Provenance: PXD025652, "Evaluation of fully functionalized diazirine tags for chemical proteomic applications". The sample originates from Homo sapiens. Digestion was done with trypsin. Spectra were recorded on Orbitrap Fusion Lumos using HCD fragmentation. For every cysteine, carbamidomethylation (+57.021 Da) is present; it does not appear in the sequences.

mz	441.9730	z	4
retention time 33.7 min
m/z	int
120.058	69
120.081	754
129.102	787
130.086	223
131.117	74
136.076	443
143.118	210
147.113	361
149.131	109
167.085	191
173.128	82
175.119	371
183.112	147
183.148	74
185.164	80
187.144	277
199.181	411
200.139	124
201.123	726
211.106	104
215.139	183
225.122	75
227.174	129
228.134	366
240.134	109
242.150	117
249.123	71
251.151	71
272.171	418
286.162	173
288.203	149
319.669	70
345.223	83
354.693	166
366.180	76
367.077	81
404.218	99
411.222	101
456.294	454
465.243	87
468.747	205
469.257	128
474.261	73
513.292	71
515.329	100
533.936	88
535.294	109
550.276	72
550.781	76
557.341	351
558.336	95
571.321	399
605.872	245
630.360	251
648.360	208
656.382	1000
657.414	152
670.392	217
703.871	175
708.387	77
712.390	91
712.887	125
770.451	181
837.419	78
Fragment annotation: 175.12 [y1 +R], 345.22 [y3 +VA], 474.26 [y4 +E], 571.32 [y5 +P], 286.16 [y5(2+)], 708.39 [y6 +H], 354.69 [y6(2+)], 837.42 [y7 +E], 468.75 [y8(2+) +V], 550.28 [y9(2+) +Y], 249.12 [a2], 120.08 [immonium F], 136.08 [immonium Y], 550.78 [y9(2+) 13C]
Proposed sequence: FEKNFYVEHPEVAR
Estimated confidence: very high
Modified residues: none; Monoisotopic mass: 1763.8631 Da; Bonds covered: 8 of 13; Protein match: Probable ATP-dependent RNA helicase DDX17 (DDX17, Q92841); Protein's organism: Homo sapiens; Residues whose order the peaks leave open: F1-F5, V12-A13